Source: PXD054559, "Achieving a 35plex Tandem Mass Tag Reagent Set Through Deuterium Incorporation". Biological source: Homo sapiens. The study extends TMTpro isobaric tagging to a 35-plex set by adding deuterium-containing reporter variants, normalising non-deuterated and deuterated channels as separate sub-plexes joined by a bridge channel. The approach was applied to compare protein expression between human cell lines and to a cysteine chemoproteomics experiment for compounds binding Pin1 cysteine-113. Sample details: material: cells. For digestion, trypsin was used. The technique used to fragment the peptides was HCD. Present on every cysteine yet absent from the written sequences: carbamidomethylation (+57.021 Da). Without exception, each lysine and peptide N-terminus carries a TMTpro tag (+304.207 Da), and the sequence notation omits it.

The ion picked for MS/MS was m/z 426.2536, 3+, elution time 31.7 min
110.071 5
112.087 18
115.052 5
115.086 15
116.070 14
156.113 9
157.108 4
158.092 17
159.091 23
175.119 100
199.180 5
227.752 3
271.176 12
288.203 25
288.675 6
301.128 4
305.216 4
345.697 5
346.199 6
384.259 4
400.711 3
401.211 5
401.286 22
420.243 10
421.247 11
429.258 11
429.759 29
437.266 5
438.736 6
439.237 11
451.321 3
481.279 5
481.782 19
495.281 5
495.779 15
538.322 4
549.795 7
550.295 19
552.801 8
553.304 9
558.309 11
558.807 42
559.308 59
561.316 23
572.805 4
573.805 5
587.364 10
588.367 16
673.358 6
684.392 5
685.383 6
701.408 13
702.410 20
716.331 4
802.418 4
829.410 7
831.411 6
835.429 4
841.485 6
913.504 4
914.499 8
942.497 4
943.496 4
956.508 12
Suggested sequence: DRNWLLR
How sure: firm
Next best: none in contention
Modified residues: only the fixed ones
Theoretical neutral mass: 1275.7372 Da
Precursor error: +1.4 ppm
Matched intensity: 39%
Cleavages seen: 6 of 6
Taxon: Homo sapiens
Observed mass: 1275.739 Da
Peak labels: 175.119 y1; 288.203 y2; 159.091 imm. W; 401.286 y3; 112.087 imm. R-NH3; 158.092 y1-NH3; 701.408 y5; 271.176 y2-NH3; 429.258 y6^2; 587.364 y4; 420.243 b1; 438.736 b4^2; 673.358 b3-NH3; 288.675 b2^2; 495.281 b5^2; 345.697 b3^2; 157.108 y1-H2O; 305.216 whole tag; 384.259 y3-NH3; 301.128 NW internal